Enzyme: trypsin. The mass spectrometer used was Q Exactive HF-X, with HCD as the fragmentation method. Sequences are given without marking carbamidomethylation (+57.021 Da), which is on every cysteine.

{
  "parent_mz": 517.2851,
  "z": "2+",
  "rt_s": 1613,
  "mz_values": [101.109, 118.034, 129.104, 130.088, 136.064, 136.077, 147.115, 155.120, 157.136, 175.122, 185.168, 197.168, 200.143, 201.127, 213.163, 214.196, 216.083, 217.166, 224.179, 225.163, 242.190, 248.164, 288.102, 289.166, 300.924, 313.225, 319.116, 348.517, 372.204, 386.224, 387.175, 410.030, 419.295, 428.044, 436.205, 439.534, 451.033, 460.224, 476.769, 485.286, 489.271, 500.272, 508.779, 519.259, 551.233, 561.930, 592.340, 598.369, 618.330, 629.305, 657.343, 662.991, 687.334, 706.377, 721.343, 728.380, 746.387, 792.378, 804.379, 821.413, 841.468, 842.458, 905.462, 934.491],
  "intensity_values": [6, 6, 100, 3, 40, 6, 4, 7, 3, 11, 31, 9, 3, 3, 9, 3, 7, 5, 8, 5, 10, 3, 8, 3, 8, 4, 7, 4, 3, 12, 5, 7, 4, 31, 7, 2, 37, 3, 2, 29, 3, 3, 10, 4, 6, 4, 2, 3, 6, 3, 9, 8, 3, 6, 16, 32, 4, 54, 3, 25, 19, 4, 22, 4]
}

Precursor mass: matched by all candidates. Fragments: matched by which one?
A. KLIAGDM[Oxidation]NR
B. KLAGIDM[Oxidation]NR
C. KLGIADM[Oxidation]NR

(B)

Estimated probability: 99%
Ions assigned:
101.11 → a1
175.12 → y1
214.20 → a2
224.18 → b2-H2O
225.16 → b2-NH3
242.19 → b2
289.17 → y2
313.23 → b3
372.20 → y3-CH4SO
436.21 → y3
485.29 → p-CH4SO++
508.78 → p-NH3++
551.23 → y4
598.37 → b6
657.34 → y6-CH4SO
721.34 → y6
728.38 → b7-NH3
792.38 → y7
841.47 → y8-CH4SO
905.46 → y8